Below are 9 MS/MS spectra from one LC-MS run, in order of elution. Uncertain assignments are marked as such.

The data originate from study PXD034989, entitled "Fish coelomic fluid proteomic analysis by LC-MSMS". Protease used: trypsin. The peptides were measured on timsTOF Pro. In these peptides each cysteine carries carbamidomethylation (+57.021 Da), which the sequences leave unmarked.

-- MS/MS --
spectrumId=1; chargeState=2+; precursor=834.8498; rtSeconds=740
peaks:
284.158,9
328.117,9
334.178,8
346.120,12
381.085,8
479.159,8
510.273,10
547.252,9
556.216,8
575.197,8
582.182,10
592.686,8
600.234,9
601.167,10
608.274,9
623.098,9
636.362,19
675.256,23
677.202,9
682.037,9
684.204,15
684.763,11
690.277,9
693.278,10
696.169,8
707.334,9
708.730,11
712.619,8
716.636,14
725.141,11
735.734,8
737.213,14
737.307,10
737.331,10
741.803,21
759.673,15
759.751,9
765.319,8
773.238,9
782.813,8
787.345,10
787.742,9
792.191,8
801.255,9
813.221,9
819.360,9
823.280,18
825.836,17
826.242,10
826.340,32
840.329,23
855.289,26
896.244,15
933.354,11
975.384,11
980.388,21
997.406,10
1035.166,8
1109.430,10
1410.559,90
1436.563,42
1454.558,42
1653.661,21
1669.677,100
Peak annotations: 284.16 [b3-H2O], 346.12 [internal SEE], 608.27 [y5], 675.26 [y11-H2O^2+], 825.84 [prec-H2O^2+], 826.34 [prec-NH3^2+], 933.35 [b8], 980.39 [y8], 1109.43 [y9], 1436.56 [y12-H2O], 1454.56 [y12]
ID: TLSEEEDEQQM(ox)EGK (probable)
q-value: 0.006
Measured neutral mass: 1667.685 Da

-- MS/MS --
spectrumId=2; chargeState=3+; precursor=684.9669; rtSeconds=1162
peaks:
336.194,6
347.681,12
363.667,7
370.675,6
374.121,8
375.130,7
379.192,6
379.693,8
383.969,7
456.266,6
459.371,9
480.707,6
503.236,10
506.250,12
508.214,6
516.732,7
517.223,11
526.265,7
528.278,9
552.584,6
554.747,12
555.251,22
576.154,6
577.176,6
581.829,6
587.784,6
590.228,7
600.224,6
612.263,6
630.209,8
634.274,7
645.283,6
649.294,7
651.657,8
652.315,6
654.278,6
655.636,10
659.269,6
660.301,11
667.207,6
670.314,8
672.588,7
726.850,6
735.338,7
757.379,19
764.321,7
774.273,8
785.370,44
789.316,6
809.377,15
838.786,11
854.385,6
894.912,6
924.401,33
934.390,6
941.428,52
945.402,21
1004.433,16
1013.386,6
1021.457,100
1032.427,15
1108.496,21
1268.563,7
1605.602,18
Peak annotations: 508.21 [b9-NH3^2+], 526.27 [b5], 554.75 [y10^2+], 764.32 [y13^2+], 785.37 [b7], 809.38 [y7], 924.40 [y8], 945.40 [b8], 1004.43 [y9-NH3], 1021.46 [y9], 1032.43 [b9], 1108.50 [y10], 1605.60 [b14]
ID: SGRPQCVCSPDCSNISTK (possible); alternatively SGRPQCVCSPDCSNLSTK (possible)
Mass alone cannot separate the I and L versions.
Measured neutral mass: 2051.879 Da

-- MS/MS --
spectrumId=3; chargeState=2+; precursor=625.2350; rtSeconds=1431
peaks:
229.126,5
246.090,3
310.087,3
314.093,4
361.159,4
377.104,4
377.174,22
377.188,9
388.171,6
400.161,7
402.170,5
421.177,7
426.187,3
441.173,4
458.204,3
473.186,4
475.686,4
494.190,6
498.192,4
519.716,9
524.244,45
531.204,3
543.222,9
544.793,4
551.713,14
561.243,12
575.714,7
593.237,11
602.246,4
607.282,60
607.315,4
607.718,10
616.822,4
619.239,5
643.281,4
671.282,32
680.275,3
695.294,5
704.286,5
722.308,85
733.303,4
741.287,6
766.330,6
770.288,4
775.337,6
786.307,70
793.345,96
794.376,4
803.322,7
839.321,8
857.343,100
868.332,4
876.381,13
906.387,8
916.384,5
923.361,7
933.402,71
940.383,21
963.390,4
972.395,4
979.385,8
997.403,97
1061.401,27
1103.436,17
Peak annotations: 246.09 [b3], 377.17 [y3], 400.16 [b5-CH4SO], 524.24 [y4], 531.20 [y9^2+], 593.24 [prec-CH4SO^2+], 607.28 [y5-CH4SO], 671.28 [y5], 722.31 [y6-CH4SO], 786.31 [y6], 793.35 [y7-CH4SO], 857.34 [y7], 940.38 [y8-CH4SO], 997.40 [y9-CH4SO], 1061.40 [y9]
ID: GMGM(ox)ADM(ox)FSDR (confident)
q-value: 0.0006
Measured neutral mass: 1248.455 Da

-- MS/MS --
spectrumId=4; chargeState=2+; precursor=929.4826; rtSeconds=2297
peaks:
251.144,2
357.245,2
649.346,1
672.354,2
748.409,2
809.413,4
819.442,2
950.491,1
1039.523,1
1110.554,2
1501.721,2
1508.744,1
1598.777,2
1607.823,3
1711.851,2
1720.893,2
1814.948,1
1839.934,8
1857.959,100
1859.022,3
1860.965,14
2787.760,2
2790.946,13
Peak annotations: 357.25 [y3], 649.35 [b6], 672.35 [y6], 748.41 [b7], 809.41 [y7], 819.44 [b8], 950.49 [b9], 1039.52 [y9], 1110.55 [y10], 1501.72 [b14], 1508.74 [y14], 1598.78 [b15], 1607.82 [y15], 1711.85 [b16], 1720.89 [y16], 1857.96 [prec]
ID: HLVANNVAMVHEDAPLK (confident)
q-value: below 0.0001
Measured neutral mass: 1856.951 Da

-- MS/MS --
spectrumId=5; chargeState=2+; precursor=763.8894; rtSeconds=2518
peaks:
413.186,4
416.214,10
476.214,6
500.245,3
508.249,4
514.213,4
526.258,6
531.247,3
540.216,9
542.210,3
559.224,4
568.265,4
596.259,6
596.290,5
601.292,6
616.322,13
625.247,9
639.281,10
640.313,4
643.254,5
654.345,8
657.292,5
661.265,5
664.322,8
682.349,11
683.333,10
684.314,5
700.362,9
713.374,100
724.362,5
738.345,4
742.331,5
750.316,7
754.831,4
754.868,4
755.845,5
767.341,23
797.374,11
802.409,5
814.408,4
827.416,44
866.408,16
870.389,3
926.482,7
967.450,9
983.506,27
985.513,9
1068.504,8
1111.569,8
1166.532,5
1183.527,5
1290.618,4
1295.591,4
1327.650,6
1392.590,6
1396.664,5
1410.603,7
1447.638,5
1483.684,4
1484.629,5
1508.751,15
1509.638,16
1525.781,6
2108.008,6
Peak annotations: 416.21 [b4], 526.26 [b5-H2O], 601.29 [b6], 616.32 [y5], 682.35 [b7-H2O], 683.33 [b7-NH3], 700.36 [b7], 713.37 [y6], 797.37 [b8-NH3], 814.41 [b8], 827.42 [y7], 926.48 [y8], 983.51 [y9], 1111.57 [y10]
ID: SINTQGVNPPACLR (probable)
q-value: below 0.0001
Measured neutral mass: 1525.764 Da
Another precursor seems to contribute: VDEDTTVQVDM(ox)MK, 2+, precursor 763.84. Ions: 540.22 [y4], 639.28 [y5], 661.27 [b6], 767.34 [y6], 866.41 [y7], 967.45 [y8], 1068.50 [y9], 1183.53 [y10]

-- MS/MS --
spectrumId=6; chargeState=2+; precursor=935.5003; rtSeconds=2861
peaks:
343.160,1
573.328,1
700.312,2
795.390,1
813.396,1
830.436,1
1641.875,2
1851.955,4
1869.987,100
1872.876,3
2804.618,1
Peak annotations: 343.16 [b3], 573.33 [y5], 700.31 [b6], 795.39 [b7-H2O], 813.40 [b7], 830.44 [y7], 1641.88 [y14], 1869.99 [prec]
ID: VENLEDIKVQEINAQK (probable)
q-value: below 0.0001
Measured neutral mass: 1868.986 Da

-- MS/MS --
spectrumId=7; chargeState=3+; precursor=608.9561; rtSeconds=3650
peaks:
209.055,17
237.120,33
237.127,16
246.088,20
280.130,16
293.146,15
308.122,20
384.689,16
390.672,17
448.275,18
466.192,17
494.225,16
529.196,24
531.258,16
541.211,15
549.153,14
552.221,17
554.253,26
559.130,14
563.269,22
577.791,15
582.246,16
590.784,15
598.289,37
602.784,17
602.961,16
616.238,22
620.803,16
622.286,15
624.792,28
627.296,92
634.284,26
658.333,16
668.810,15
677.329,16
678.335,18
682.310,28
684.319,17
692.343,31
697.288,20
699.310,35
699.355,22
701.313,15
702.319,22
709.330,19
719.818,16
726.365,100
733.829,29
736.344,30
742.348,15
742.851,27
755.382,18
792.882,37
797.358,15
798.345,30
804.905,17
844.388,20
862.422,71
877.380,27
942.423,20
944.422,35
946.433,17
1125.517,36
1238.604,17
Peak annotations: 293.15 [y2-NH3], 554.25 [y9-H2O^2+], 563.27 [y9^2+], 590.78 [b10-H2O^2+], 602.96 [prec-H2O^3+], 627.30 [y5], 699.31 [b12-NH3^2+], 709.33 [y6-NH3], 726.37 [y6], 733.83 [y12-NH3^2+], 742.35 [y12^2+], 797.36 [b7-H2O], 798.35 [b7-NH3], 944.42 [b8-H2O], 1125.52 [y9], 1238.60 [y10]
ID: QNVMNLDFHVSETYK (probable)
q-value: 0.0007
Measured neutral mass: 1823.846 Da

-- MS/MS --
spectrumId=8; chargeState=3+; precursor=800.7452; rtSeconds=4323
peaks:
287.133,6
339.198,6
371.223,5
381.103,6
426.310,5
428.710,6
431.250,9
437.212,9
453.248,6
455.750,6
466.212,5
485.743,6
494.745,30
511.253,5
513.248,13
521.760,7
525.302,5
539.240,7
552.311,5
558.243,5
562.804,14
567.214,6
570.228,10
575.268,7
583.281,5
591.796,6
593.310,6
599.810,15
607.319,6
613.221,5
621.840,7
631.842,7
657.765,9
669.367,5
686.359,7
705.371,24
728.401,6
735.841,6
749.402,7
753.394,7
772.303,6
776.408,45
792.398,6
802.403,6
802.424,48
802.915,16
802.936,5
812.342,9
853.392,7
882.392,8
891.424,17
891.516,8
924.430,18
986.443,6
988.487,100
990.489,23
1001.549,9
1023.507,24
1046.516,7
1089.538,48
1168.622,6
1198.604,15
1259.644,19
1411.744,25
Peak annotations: 287.13 [internal GTQ], 371.22 [b4], 437.21 [y8-H2O^2+], 485.74 [y9-H2O^2+], 494.75 [y9^2+], 593.31 [y11-NH3^2+], 705.37 [y6], 776.41 [y7], 891.42 [y8], 924.43 [b9-NH3], 988.49 [y9], 1089.54 [y10], 1198.60 [b12], 1259.64 [y12]
ID: VIGTQNNDVTVGITPDASCIIGR (probable)
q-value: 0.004
Measured neutral mass: 2399.214 Da

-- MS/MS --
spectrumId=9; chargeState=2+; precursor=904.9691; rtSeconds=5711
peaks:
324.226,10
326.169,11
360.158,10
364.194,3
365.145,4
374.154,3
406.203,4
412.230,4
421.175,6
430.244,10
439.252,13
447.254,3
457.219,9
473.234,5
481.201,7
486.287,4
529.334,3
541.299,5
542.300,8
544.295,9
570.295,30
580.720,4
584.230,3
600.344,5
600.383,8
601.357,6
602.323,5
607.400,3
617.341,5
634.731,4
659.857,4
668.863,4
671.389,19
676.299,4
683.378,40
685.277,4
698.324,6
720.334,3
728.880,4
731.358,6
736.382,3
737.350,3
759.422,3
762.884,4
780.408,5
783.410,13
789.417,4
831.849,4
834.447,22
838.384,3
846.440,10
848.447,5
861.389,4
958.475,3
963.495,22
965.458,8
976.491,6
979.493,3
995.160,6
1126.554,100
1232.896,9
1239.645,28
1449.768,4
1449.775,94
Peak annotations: 324.23 [internal PLI], 326.17 [internal DPL], 360.16 [b3], 412.23 [y3-H2O], 430.24 [y3], 439.25 [internal DPLI], 542.30 [a5], 570.30 [b5], 600.34 [y5], 671.39 [y6], 683.38 [b6], 834.45 [y7], 846.44 [b7], 963.50 [y8], 1126.55 [y9], 1239.65 [y10], 1449.78 [y12]
ID: LMDPLIYEYAGIWPK (confident)
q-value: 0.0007
Measured neutral mass: 1807.924 Da